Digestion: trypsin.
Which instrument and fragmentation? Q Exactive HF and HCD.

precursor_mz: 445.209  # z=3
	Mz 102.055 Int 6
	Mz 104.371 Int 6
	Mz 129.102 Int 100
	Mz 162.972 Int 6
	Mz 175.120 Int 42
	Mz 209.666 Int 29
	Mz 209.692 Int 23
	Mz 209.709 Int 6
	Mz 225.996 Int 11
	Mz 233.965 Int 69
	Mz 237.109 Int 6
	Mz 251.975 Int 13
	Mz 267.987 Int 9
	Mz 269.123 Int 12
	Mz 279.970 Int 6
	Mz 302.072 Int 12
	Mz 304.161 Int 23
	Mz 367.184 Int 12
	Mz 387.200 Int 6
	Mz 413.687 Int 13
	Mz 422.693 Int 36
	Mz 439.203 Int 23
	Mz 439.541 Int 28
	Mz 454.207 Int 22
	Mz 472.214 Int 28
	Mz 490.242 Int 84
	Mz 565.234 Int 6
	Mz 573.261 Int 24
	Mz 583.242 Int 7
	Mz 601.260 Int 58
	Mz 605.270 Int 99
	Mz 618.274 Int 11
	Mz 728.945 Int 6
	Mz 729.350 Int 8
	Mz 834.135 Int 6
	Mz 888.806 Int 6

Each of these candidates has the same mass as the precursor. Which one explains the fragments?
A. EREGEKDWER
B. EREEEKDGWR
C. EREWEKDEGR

Answer: A
Count of matched b and y ions: 9 for A, 1 for B and 2 for C.

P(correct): 0.99
What each peak is: 102.055 -> a_1, 175.120 -> y_1, 237.109 -> y_3-17(2+), 269.123 -> b_2-17, 304.161 -> y_2, 367.184 -> y_5(2+), 387.200 -> a_3, 413.687 -> b_7-18(2+), 422.693 -> b_7(2+), 439.203 -> p-18(3+), 439.541 -> p-17(3+), 454.207 -> b_4-18, 472.214 -> b_4, 490.242 -> y_3, 573.261 -> a_5, 583.242 -> b_5-18, 601.260 -> b_5, 605.270 -> y_4, 729.350 -> b_6